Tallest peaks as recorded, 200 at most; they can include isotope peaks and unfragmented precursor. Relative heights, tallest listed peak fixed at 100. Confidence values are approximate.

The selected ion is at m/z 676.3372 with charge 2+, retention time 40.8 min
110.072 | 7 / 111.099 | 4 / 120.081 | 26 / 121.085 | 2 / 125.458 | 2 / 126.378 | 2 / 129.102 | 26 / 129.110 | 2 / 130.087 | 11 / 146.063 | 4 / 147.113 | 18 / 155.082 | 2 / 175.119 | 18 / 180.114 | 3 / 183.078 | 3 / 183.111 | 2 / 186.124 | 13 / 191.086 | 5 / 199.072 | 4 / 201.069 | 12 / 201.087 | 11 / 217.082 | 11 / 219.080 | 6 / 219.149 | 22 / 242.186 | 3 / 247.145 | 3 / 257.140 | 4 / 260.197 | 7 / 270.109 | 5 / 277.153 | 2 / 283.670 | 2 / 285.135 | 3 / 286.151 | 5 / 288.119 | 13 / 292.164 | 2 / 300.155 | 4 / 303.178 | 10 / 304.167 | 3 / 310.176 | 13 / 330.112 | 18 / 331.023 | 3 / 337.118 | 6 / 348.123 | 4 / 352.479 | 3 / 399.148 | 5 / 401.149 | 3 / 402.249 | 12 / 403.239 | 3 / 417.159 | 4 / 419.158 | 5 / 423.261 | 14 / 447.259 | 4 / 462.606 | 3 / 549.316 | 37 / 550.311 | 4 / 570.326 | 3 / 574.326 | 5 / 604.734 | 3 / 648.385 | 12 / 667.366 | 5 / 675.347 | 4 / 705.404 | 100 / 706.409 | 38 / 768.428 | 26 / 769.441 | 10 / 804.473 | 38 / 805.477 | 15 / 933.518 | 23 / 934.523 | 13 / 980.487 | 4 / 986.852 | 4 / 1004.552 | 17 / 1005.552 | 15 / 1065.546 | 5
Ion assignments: [(175.119, "y(1) +R"), (303.178, "y(2) +Q"), (402.249, "y(3) +V"), (549.316, "y(4) +F"), (648.385, "y(5) +V"), (705.404, "y(6) +G"), (804.473, "y(7) +V"), (933.518, "y(8) +E"), (1004.552, "y(9) +A"), (219.080, "b(2) +MS"), (348.123, "b(3) +E"), (419.158, "b(4) +A"), (286.151, "y(2)-NH3"), (201.069, "b(2)-H2O"), (330.112, "b(3)-H2O"), (401.149, "b(4)-H2O"), (191.086, "a(2)"), (183.078, "int EA-H2O"), (199.072, "int SE-H2O"), (201.087, "int EA"), (217.082, "int SE"), (219.149, "int VF-CO"), (247.145, "int VF"), (270.109, "int SEA-H2O"), (288.119, "int SEA"), (300.155, "int AEV"), (304.167, "int GVF"), (417.159, "int SEAE"), (120.081, "Imm-F"), (121.085, "Imm-F 13C"), (706.409, "y(6) 13C"), (805.477, "y(7) 13C"), (934.523, "y(8) 13C"), (1005.552, "y(9) 13C")]
Sequence: MSEAEVGVFVQR
Match confidence: 99%
Close rivals: n/a
Modified residues: none; Chemical formula: C58H94N16O19S; Mass error: -0.3 ppm; Share of listed intensity explained: 68%; Cleavages seen: 10 of 11; Organism: Homo sapiens; Measured neutral mass: 1350.660 Da; Order not fixed by the main ion series: M1-S2

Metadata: The specimen is from Homo sapiens. Method used for fragmentation: HCD.